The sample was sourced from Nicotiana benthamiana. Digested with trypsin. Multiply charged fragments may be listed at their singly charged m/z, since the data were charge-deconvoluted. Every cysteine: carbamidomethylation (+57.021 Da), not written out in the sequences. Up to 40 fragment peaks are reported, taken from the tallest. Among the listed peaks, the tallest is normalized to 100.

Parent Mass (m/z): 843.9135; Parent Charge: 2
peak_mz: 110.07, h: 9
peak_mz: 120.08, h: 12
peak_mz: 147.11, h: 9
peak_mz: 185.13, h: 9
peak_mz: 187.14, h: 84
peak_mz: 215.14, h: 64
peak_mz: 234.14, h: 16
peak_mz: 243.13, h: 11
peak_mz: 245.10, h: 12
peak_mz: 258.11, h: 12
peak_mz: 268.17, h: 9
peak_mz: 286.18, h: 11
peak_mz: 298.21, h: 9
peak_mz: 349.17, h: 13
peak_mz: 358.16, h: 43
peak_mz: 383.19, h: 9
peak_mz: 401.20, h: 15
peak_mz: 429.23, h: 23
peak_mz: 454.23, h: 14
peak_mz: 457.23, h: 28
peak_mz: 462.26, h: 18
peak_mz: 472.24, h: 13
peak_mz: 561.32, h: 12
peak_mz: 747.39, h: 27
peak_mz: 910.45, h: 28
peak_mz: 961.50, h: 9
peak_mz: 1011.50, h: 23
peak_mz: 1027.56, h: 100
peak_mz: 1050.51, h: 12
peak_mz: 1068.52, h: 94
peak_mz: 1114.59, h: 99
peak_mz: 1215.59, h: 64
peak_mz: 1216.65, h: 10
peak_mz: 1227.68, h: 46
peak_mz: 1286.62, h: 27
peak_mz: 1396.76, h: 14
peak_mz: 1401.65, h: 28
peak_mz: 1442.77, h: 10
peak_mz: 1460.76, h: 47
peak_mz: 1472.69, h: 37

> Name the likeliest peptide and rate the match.
1. TLADAFGTYGEVLDSK, probability 0.99

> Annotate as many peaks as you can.
120.08 F immonium
147.11 y1
185.13 internal LA
187.14 a2
215.14 b2
234.14 y2
258.11 internal ADA
268.17 b3-H2O
286.18 b3
349.17 y3
383.19 b4-H2O
401.20 b4
454.23 b5-H2O
457.23 internal EVLD
462.26 y4
472.24 b5
561.32 y5
747.39 y7
910.45 y8
1011.50 y9
1050.51 y10-H2O
1068.52 y10
1215.59 y11
1286.62 y12
1401.65 y13
1472.69 y14